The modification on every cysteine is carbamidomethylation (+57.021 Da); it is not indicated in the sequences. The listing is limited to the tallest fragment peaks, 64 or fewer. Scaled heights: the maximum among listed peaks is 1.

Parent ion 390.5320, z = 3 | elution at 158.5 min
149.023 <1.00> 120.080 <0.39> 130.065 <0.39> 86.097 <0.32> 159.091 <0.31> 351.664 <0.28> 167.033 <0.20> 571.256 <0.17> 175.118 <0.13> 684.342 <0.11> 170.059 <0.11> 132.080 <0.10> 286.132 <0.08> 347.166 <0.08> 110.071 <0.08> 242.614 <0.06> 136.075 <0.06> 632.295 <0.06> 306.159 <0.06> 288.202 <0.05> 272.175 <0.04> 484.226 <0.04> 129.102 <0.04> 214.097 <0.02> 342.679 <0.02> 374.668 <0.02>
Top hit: WWLLSHGDR (confidence 0.99)
Modifications: none; Formula: C55H76N16O13; Monoisotopic mass: 1168.5778 Da; Precursor mass error: -3.1 ppm; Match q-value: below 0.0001; Source protein: Transcriptional factor-related protein (PP_0173, Q88RF7); Protein positions: 174-182
Fragment ions: 175.118 (y1), 347.166 (y3), 484.226 (y4), 242.614 (y4²⁺), 571.256 (y5), 286.132 (y5²⁺), 684.342 (y6), 342.679 (y6²⁺), 86.097 (immonium L/I), 110.071 (immonium H), 159.091 (immonium W)

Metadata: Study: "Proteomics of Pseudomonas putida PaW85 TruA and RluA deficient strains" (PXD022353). Species of origin: Pseudomonas putida KT2440. The sample: strain: PaW85 (KT2440 isogenic); material: whole cells; genotype: rluA deletion; medium: M9 glucose + casamino acids; time: mid-log phase. The digesting enzyme was trypsin. Instrument: LTQ Orbitrap XL.